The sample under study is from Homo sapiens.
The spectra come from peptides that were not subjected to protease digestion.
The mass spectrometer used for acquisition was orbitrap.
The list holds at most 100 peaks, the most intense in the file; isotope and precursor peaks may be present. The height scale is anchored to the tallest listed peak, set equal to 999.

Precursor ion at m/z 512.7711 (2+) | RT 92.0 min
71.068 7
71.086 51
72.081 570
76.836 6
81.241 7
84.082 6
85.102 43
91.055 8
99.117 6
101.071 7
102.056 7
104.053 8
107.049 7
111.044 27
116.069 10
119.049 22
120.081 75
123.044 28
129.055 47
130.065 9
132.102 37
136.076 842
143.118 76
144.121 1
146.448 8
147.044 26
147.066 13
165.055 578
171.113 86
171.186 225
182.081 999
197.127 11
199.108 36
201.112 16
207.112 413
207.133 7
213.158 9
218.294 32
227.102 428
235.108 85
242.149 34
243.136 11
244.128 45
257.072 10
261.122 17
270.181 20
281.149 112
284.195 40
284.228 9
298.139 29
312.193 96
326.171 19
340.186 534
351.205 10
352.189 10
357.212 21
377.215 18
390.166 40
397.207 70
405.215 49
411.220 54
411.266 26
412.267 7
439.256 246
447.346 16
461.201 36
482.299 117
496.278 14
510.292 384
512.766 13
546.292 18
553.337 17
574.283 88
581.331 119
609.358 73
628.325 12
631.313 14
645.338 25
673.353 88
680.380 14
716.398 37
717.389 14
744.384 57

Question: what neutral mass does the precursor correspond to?
1023.528 Da [(m/z − 1.00728) × 2].

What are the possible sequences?
AYPEIVAVY, 0.99

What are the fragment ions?
72.081 [V immonium], 136.076 [Y immonium], 143.118 [VA-CO internal], 144.121 [VA-CO internal M+1], 171.113 [VA internal], 182.081 [y1+], 199.108 [PE-CO internal], 207.112 [a2+], 213.158 [IV internal], 227.102 [PE internal], 235.108 [b2+], 261.122 [YP internal], 270.181 [VAV internal], 281.149 [y2+], 284.195 [IVA internal], 340.186 [PEI internal], 352.189 [y3+], 390.166 [YPE internal], 439.256 [PEIV internal], 461.201 [b4+], 510.292 [PEIVA internal], 512.766 [prec++], 546.292 [a5+], 574.283 [b5+], 609.358 [PEIVAV internal], 673.353 [b6+], 716.398 [a7+], 744.384 [b7+]